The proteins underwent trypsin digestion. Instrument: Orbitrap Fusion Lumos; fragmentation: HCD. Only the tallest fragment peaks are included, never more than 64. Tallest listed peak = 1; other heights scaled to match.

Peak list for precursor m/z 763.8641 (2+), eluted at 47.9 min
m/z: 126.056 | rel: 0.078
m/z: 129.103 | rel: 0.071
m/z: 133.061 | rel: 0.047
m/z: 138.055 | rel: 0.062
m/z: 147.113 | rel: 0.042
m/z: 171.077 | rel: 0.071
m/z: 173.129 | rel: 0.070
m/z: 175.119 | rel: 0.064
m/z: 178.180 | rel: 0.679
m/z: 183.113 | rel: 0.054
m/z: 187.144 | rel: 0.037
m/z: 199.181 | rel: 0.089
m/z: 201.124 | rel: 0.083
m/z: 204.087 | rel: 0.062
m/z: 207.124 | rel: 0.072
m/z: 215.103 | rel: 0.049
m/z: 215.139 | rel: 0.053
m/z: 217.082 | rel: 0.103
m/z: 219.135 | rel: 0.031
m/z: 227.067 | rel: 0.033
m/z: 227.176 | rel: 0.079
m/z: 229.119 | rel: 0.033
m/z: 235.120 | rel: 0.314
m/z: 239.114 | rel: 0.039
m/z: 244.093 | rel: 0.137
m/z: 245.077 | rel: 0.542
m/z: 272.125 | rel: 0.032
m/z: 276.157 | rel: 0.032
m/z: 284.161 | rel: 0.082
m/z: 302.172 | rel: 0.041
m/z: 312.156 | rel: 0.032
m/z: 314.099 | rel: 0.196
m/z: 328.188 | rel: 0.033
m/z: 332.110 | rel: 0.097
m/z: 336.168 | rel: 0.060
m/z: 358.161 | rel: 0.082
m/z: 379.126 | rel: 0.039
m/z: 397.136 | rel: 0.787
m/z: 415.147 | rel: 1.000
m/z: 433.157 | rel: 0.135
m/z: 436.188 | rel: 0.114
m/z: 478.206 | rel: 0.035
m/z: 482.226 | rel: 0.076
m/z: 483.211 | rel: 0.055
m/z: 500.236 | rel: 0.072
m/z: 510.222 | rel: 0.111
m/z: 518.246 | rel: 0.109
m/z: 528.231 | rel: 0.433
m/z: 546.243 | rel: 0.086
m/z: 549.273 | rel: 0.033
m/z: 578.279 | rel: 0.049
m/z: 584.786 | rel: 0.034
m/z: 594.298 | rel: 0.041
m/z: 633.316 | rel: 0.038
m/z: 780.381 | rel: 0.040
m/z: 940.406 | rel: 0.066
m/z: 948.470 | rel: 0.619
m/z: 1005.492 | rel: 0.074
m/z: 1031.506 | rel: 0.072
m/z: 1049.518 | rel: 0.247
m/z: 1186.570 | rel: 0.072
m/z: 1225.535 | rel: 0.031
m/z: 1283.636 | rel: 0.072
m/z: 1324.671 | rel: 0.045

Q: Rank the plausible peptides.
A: DQPHTPAWNAAYR 99%

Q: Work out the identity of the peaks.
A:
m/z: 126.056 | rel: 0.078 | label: ?
m/z: 129.103 | rel: 0.071 | label: ?
m/z: 133.061 | rel: 0.047 | label: ?
m/z: 138.055 | rel: 0.062 | label: ?
m/z: 147.113 | rel: 0.042 | label: ?
m/z: 171.077 | rel: 0.071 | label: ?
m/z: 173.129 | rel: 0.070 | label: ?
m/z: 175.119 | rel: 0.064 | label: y1
m/z: 178.180 | rel: 0.679 | label: ?
m/z: 183.113 | rel: 0.054 | label: ?
m/z: 187.144 | rel: 0.037 | label: ?
m/z: 199.181 | rel: 0.089 | label: ?
m/z: 201.124 | rel: 0.083 | label: ?
m/z: 204.087 | rel: 0.062 | label: ?
m/z: 207.124 | rel: 0.072 | label: ?
m/z: 215.103 | rel: 0.049 | label: ?
m/z: 215.139 | rel: 0.053 | label: ?
m/z: 217.082 | rel: 0.103 | label: ?
m/z: 219.135 | rel: 0.031 | label: ?
m/z: 227.067 | rel: 0.033 | label: b2-NH3
m/z: 227.176 | rel: 0.079 | label: ?
m/z: 229.119 | rel: 0.033 | label: ?
m/z: 235.120 | rel: 0.314 | label: ?
m/z: 239.114 | rel: 0.039 | label: ?
m/z: 244.093 | rel: 0.137 | label: b2
m/z: 245.077 | rel: 0.542 | label: ?
m/z: 272.125 | rel: 0.032 | label: ?
m/z: 276.157 | rel: 0.032 | label: ?
m/z: 284.161 | rel: 0.082 | label: ?
m/z: 302.172 | rel: 0.041 | label: ?
m/z: 312.156 | rel: 0.032 | label: ?
m/z: 314.099 | rel: 0.196 | label: ?
m/z: 328.188 | rel: 0.033 | label: ?
m/z: 332.110 | rel: 0.097 | label: ?
m/z: 336.168 | rel: 0.060 | label: ?
m/z: 358.161 | rel: 0.082 | label: ?
m/z: 379.126 | rel: 0.039 | label: ?
m/z: 397.136 | rel: 0.787 | label: ?
m/z: 415.147 | rel: 1.000 | label: ?
m/z: 433.157 | rel: 0.135 | label: ?
m/z: 436.188 | rel: 0.114 | label: ?
m/z: 478.206 | rel: 0.035 | label: b4
m/z: 482.226 | rel: 0.076 | label: ?
m/z: 483.211 | rel: 0.055 | label: ?
m/z: 500.236 | rel: 0.072 | label: ?
m/z: 510.222 | rel: 0.111 | label: ?
m/z: 518.246 | rel: 0.109 | label: ?
m/z: 528.231 | rel: 0.433 | label: ?
m/z: 546.243 | rel: 0.086 | label: ?
m/z: 549.273 | rel: 0.033 | label: ?
m/z: 578.279 | rel: 0.049 | label: ?
m/z: 584.786 | rel: 0.034 | label: y10-H2O²⁺
m/z: 594.298 | rel: 0.041 | label: y5
m/z: 633.316 | rel: 0.038 | label: y11-H2O²⁺
m/z: 780.381 | rel: 0.040 | label: y6
m/z: 940.406 | rel: 0.066 | label: ?
m/z: 948.470 | rel: 0.619 | label: y8
m/z: 1005.492 | rel: 0.074 | label: ?
m/z: 1031.506 | rel: 0.072 | label: y9-H2O
m/z: 1049.518 | rel: 0.247 | label: y9
m/z: 1186.570 | rel: 0.072 | label: y10
m/z: 1225.535 | rel: 0.031 | label: ?
m/z: 1283.636 | rel: 0.072 | label: y11
m/z: 1324.671 | rel: 0.045 | label: ?

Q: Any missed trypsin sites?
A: It has none.